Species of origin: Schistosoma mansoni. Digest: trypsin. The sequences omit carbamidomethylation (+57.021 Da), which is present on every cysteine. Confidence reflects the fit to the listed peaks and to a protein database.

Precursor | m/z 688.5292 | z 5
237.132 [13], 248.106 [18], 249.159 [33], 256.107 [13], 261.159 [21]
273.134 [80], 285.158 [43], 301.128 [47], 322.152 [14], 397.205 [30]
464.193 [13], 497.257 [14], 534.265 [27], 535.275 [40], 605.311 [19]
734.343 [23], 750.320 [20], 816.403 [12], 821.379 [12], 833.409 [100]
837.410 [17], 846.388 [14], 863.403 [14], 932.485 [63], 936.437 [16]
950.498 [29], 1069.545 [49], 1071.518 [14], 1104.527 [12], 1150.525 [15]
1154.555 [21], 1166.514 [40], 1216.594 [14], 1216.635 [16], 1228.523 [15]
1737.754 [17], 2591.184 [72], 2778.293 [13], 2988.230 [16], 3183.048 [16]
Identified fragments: 397.205 y3, 534.265 y4, 605.311 y5, 734.343 y6, 833.409 y7, 932.485 y8, 1069.545 y9, 535.275 y9²⁺, 1216.594 y10, 821.379 y20³⁺, 2591.184 y21, 285.158 b3, 816.403 y7-NH3, 237.132 int(HV), 273.134 int(NW-CO), 301.128 int(NW), 464.193 int(NWY)
Top hit: AVNWYLTEFSRPDDFAYFFHVVEAHYSK
Confidence: 90%
Modified residues: none | Theoretical neutral mass: 3437.6146 Da | Error: -1.4 ppm | Matched intensity: 61% | Bond coverage: 11 of 27 | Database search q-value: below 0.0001 | Precursor neutral mass: 3437.610 Da | Residues the ladder does not order: A1-N3, W4-T7, F9-F18, Y26-K28